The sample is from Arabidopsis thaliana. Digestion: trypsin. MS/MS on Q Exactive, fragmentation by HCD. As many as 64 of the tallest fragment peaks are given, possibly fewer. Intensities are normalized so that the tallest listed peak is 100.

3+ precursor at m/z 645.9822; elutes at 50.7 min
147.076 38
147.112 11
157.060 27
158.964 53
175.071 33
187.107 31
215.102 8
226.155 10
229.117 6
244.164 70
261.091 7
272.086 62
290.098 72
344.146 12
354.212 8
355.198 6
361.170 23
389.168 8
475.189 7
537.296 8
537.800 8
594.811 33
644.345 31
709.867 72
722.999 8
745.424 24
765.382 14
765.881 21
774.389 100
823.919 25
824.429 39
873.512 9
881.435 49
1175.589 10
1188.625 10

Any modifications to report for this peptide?
No modification to report.

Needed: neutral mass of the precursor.
That works out to 1934.925 Da: (m/z − 1.00728) × 3.

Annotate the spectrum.
147.112: y1+ +K
244.164: y2+ +P
745.424: y7+
873.512: y8+ +K
537.296: y10++ +AE
1188.625: y11+ +D
594.811: y11++
644.345: y12++ +V
709.867: y13++ +M
774.389: y14++ +E
823.919: y15++ +V
881.435: y16++ +D
175.071: b2+ +SS
290.098: b3+ +D
389.168: b4+ +V
226.155: y2-H2O+
354.212: y3-H2O+
355.198: y3-NH3+
765.382: y14-H2O++
765.881: y14-NH3++
157.060: b2-H2O+
272.086: b3-H2O+
147.076: a2+
361.170: a4+
187.107: int. DV-CO
215.102: int. DV
229.117: int. VE
261.091: int. EM
344.146: int. DVE
537.800: y10++ M+1

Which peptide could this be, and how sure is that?
SSDVEMVDAEKSSAKQPK (99%)

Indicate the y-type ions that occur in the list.
y1, y2, y7, y8, y10, y11, y12, y13, y14, y15 and y16.

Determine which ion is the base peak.
Ion: y14++. m/z: 774.389. Corresponds to the last 14 residues (EMVDAEKSSAKQPK), charge 2+.

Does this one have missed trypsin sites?
Cleavage was missed after K11 and K15, for a total of 2.

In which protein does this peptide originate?
Nucleolin 1 (NUCL1, Q9FVQ1), residues 269 to 286 (shared; other genes: 3).